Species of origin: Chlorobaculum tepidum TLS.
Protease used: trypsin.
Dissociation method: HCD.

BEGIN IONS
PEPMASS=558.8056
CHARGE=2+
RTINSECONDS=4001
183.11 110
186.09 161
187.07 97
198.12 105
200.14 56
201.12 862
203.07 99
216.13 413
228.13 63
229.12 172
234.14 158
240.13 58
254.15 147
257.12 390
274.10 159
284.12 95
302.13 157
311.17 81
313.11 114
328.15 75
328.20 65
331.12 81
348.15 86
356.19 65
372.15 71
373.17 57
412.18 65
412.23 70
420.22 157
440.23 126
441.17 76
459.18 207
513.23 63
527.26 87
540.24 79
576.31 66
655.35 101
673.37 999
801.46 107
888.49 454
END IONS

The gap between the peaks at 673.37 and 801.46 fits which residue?
Peak-to-peak difference 128.09; matches lysine (K), residue mass 128.09.

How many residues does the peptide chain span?
Peptide length = 10 residues.

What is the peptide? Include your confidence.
{"DISKPGVWSK": "99%"}

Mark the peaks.
673.37  y6
201.12  a2
888.49  y8
216.13  y2-H2O
229.12  b2
234.14  y2
420.22  y3
254.15  internal PGV
440.23  internal PGVW
801.46  y7
655.35  y6-H2O
527.26  internal PGVWS
576.31  y5

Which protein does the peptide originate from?
Uncharacterized protein (CT0347, Q8KFH9), residues 92 to 101.

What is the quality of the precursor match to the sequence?
Error in ppm: -0.8 (calculated m/z 558.8060).

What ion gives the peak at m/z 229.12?
The signal at m/z 229.12 is annotated b2: the first 2 residues (DI), charge 1+.

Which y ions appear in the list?
y2, y3, y5, y6, y7 and y8.